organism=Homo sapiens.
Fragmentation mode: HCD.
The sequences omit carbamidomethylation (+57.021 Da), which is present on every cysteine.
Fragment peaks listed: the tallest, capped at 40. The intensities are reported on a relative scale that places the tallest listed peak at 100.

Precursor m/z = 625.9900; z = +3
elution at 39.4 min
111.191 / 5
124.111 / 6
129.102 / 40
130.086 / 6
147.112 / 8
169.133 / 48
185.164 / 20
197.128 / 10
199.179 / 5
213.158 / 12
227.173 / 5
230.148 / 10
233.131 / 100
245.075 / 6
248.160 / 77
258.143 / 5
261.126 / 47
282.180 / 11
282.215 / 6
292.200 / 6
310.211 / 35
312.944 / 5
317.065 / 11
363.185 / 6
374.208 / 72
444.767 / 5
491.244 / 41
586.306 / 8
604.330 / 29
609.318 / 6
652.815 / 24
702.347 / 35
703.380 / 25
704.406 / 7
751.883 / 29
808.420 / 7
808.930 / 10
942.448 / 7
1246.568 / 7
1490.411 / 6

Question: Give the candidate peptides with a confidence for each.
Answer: M[+15.9949]LIVVDENDKVIGADTK (90%)

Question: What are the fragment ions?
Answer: y1-H2O 129.102, y1-NH3 130.086, y1 147.112, internal-IV-CO 185.164, b2-CH4SO 197.128, internal-LI-CO 199.179, internal-IV 213.158, internal-LI 227.173, y2-H2O 230.148, a2 233.131, internal-DE 245.075, y2 248.160, b2 261.126, b3-CH4SO 310.211, y3 363.185, b3 374.208, y5 491.244, y11-H2O 2+ 586.306, y6 604.330, y12 2+ 652.815, y13 2+ 702.347, y14 2+ 751.883, y15 2+ 808.420